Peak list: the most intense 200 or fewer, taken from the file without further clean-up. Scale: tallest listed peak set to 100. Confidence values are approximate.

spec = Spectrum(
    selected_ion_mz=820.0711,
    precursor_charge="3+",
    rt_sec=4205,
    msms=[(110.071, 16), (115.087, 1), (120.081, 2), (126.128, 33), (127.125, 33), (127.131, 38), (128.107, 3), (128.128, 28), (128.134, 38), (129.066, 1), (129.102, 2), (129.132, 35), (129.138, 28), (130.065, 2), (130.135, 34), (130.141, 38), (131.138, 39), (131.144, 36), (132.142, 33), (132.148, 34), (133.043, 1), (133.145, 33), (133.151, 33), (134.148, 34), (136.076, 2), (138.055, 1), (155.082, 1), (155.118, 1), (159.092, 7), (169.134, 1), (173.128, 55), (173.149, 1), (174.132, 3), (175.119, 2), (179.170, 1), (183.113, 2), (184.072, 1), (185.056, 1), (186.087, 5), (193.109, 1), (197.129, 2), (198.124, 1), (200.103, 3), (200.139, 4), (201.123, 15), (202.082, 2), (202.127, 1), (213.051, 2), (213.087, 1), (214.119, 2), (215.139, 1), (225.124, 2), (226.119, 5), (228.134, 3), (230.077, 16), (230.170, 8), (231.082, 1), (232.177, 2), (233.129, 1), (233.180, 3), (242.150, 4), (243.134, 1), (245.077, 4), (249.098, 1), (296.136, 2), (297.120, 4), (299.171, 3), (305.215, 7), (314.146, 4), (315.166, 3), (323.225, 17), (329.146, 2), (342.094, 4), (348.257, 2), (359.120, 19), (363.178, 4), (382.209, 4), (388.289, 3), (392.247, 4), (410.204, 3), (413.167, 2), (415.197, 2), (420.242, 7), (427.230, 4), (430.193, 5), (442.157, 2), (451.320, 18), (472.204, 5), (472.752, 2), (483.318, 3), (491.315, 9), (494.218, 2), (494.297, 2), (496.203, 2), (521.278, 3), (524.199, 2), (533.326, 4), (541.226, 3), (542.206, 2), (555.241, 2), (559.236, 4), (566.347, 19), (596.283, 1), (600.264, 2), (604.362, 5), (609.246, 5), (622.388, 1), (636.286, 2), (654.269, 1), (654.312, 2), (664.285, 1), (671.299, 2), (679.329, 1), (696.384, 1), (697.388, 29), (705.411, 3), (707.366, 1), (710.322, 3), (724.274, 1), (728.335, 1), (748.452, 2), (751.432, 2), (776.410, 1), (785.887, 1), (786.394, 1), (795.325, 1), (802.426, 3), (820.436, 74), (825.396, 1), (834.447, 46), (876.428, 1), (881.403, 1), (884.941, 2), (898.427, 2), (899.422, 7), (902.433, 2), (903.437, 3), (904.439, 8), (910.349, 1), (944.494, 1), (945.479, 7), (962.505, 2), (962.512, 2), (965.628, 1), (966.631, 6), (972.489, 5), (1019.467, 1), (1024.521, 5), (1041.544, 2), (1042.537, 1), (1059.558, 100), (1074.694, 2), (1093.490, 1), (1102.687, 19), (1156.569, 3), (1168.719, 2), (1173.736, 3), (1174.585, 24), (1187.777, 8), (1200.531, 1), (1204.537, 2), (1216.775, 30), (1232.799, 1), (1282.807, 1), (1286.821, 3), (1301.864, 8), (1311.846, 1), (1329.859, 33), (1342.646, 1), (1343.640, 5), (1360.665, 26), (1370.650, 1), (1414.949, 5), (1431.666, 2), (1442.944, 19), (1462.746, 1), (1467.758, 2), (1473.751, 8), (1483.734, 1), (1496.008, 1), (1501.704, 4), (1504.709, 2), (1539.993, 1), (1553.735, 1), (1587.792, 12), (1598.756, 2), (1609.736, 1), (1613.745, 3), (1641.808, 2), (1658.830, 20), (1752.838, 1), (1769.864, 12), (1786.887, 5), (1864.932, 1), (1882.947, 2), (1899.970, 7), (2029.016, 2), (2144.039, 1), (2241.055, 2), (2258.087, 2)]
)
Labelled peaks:
451.320,y1
566.347,y2
697.388,y3
834.447,y4
962.505,y5
1059.558,y6
1174.585,y7
1360.665,y8
1473.751,y9
1587.792,y10
1658.830,y11
1786.887,y12
1899.970,y13
2029.016,y14
2144.039,y15
2258.087,y16
786.394,y17(3+)
201.123,b2
315.166,b3
430.193,b4
559.236,b5
944.494,y5-H2O
945.479,y5-NH3
472.752,y5-H2O(2+)
1041.544,y6-H2O
521.278,y6-H2O(2+)
1156.569,y7-H2O
1342.646,y8-H2O
1343.640,y8-NH3
785.887,y10-NH3(2+)
1641.808,y11-NH3
1769.864,y12-NH3
884.941,y12-H2O(2+)
1882.947,y13-NH3
2241.055,y16-NH3
183.113,b2-H2O
413.167,b4-NH3
541.226,b5-H2O
542.206,b5-NH3
654.312,b6-H2O
173.128,a2
186.087,int(AN)
198.124,int(PQ-CO)
200.103,int(QA)
200.139,int(NI-CO)
202.082,int(ND-CO)
213.087,int(DP)
214.119,int(VN)
215.139,int(EL-CO)
225.124,int(EL-H2O)
226.119,int(PQ)
228.134,int(NI)
230.077,int(ND)
242.150,int(LQ)
243.134,int(EL)
245.077,int(DE)
299.171,int(ANI)
314.146,int(QAN)
329.146,int(VND)
359.120,int(NDE)
363.178,int(PQH)
415.197,int(IWD)
427.230,int(LQAN)
472.204,int(NDEL)
494.218,int(PQHM)
609.246,int(PQHMD)
110.071,imm(H)
159.092,imm(W)
305.215,cleaved tag
126.128,reporter
127.125,reporter
127.131,reporter
128.128,reporter
128.134,reporter
129.132,reporter
129.138,reporter
130.135,reporter
130.141,reporter
131.138,reporter
131.144,reporter
132.142,reporter
132.148,reporter
133.145,reporter
133.151,reporter
134.148,reporter
174.132,a2+i
202.127,b2+i
231.082,int(ND)+i
ID: TVNDELQANIWDPQHMDK(tmtpro), 0.99
Modified residues: a TMTpro tag on K18 | Chemical formula: C100[13C]7H165N27[15N]2O35S | Bonds covered: 17 of 17 | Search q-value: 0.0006 | Source protein: EFR3 homolog B (Efr3b, A0A8I5ZM57) | Taxon: Rattus norvegicus | Measured neutral mass: 2457.191 Da

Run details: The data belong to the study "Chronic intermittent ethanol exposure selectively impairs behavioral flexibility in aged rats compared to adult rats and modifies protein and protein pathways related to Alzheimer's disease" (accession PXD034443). Sample source (organism): Rattus norvegicus. Sample conditions: material: hippocampus; time: young adult (8 weeks old at start); tmt mix: ethanol gavage and water gavage rats; fraction: 12. The protease used was trypsin. MS/MS acquired on Q Exactive HF.